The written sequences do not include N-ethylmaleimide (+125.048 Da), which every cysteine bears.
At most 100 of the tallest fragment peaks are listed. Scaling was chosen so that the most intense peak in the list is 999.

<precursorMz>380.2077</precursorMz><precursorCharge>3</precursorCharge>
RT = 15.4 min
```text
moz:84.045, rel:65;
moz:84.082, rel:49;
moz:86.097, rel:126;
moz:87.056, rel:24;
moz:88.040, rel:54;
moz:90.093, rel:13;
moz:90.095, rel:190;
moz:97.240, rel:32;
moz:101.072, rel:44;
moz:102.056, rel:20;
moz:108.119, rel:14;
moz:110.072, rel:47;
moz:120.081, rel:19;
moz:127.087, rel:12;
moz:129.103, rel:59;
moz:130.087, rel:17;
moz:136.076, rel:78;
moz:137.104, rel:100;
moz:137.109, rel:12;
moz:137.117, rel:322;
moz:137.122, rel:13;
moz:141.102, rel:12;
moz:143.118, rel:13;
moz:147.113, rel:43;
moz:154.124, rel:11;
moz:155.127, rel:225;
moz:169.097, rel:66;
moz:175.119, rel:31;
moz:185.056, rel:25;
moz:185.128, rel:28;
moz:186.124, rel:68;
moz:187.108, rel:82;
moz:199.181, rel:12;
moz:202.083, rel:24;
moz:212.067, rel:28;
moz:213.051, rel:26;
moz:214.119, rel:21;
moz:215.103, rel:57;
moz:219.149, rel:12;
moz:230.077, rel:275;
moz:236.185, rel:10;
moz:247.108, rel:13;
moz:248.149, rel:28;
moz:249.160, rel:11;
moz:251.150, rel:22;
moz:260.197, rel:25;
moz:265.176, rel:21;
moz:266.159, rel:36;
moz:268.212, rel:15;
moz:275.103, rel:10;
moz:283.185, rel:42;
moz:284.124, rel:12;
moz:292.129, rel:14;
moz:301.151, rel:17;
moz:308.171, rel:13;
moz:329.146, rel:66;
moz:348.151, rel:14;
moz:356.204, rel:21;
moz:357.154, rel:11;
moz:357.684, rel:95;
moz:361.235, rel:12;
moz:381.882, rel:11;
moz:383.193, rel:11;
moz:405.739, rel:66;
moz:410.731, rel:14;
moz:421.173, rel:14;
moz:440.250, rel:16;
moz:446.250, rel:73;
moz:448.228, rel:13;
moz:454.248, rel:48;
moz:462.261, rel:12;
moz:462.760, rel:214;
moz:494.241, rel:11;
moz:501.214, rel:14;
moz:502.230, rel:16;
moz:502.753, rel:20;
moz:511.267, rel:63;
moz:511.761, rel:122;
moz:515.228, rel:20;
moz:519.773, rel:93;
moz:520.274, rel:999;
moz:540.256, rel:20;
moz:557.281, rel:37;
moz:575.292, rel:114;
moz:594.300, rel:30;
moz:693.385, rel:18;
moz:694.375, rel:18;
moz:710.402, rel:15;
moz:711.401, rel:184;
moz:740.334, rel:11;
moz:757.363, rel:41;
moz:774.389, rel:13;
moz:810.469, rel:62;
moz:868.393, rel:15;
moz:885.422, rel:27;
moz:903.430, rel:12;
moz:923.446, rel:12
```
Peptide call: VDNVK[Label:13C(6)15N(2)]EYQK[Label:13C(6)15N(2)]
Probability: 99%
Modified residues: a heavy SILAC label on K5 and a heavy SILAC label on K9; Molecular formula: C37[13C]12H79N9[15N]4O17; Share of listed intensity explained: 68%; Bond coverage: 8 of 8; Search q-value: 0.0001; Protein match: T-complex protein 1 subunit eta (CCT7, Q9VHL2); Protein positions: 256-264; Precursor neutral mass: 1137.601 Da
Annotated peaks: 84.045: E-H2O immonium, 87.056: N immonium, 88.040: D immonium, 101.072: Q immonium, 102.056: E immonium, 136.076: Y immonium, 137.117: y1-H2O, 155.127: y1, 186.124: int NV-CO, 187.108: a2, 202.083: int DN-CO, 214.119: int NV, 215.103: b2, 230.077: int DN, 236.185: int VK[Label:13C(6)15N(2)], 265.176: y2-H2O, 266.159: y2-NH3, 283.185: y2, 292.129: int YQ, 301.151: a3, 329.146: b3, 356.204: y5 2+, 405.739: y6 2+, 421.173: int EYQ, 446.250: y3, 454.248: y7-NH3 2+, 462.760: y7 2+, 511.267: y8-H2O 2+, 511.761: y8-NH3 2+, 520.274: y8 2+, 557.281: y4-H2O, 575.292: y4, 693.385: y5-H2O, 694.375: y5-NH3, 711.401: y5, 810.469: y6

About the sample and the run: Sample organism: Drosophila melanogaster. Sample conditions: strain: S2R+; material: cells; silac mix: Hakai knockdown (heavy) vs lacZ control knockdown (light), forward. enzyme=trypsin. Instrument = Q Exactive Plus; fragmentation = HCD.